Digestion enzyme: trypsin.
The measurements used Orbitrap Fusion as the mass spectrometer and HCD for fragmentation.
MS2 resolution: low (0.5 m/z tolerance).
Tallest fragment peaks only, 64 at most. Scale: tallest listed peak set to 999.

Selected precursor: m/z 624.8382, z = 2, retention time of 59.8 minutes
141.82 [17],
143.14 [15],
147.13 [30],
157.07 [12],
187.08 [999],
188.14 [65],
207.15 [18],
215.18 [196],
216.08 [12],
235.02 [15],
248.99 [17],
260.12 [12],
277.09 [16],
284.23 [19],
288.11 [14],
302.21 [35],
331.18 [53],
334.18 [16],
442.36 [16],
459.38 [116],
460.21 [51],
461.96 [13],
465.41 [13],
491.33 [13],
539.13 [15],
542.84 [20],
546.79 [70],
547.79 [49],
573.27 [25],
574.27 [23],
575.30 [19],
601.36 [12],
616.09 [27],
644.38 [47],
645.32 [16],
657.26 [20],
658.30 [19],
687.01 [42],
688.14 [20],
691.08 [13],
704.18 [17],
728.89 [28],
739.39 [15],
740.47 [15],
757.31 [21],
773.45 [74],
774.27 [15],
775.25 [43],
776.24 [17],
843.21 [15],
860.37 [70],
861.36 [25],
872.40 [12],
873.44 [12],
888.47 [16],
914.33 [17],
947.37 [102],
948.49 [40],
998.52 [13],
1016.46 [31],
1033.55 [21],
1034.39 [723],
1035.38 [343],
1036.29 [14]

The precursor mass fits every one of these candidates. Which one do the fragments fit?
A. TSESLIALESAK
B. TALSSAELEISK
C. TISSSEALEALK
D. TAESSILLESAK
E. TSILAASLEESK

TISSSEALEALK, labeled C. In terms of matched b and y ions, the counts are 3 for A, 5 for B, 13 for C, 9 for D and 6 for E.

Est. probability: 99%
Fragment assignments: y1 at 147.13, y3 at 331.18, y5 at 573.27, y6 at 644.38, y7 at 773.45, y8 at 860.37, y9 at 947.37, y10 at 1034.39, b2 at 215.18, b3 at 302.21, y10-H2O at 1016.46, a2 at 187.08, y6 M+1 at 645.32, y7 M+1 at 774.27, y8 M+1 at 861.36, y9 M+1 at 948.49, y10 M+1 at 1035.38